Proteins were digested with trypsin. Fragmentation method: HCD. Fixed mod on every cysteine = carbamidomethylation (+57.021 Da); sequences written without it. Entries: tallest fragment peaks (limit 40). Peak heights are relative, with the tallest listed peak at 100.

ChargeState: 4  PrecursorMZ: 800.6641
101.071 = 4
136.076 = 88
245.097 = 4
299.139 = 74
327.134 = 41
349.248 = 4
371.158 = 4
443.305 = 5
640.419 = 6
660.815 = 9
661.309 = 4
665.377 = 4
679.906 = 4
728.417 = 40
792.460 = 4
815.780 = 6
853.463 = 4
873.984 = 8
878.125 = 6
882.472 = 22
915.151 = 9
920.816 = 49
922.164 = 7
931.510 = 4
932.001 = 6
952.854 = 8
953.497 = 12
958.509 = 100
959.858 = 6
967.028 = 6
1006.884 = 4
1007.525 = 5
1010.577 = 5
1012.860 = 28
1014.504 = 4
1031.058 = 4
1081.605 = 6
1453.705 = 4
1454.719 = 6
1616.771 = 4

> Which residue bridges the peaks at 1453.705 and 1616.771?
The step is 163.066; tyrosine (Y) has residue mass 163.063 and matches it.

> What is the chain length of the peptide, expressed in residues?
27 residues long.

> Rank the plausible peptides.
YYLDSLDRIGAADYQPTEQDILRTRVK - confident

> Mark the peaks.
101.071: immonium Q, 136.076: immonium Y, 299.139: a2, 327.134: b2, 443.305: y7^2, 679.906: y11^2, 728.417: y12^2, 792.460: y13^2, 815.780: y21^3, 853.463: y22^3, 873.984: y14^2, 882.472: y23^3, 920.816: y24^3, 931.510: y15^2, 958.509: y25^3, 967.028: y16^2, 1012.860: y26^3, 1031.058: y18^2, 1453.705: b13, 1454.719: b13 13C, 1616.771: b14

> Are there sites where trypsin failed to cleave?
3: after R8, R23 and R25.

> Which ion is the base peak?
m/z 958.509, ion y25^3, the last 25 residues (LDSLDRIGAADYQPTEQDILRTRVK), charge 3+.

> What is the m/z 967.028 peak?
m/z: 967.028 | Ion: y16^2 | Description: the last 16 residues (ADYQPTEQDILRTRVK), charge 2+

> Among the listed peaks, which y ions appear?
y7, y11, y12, y13, y14, y15, y16, y18, y21, y22, y23, y24, y25 and y26.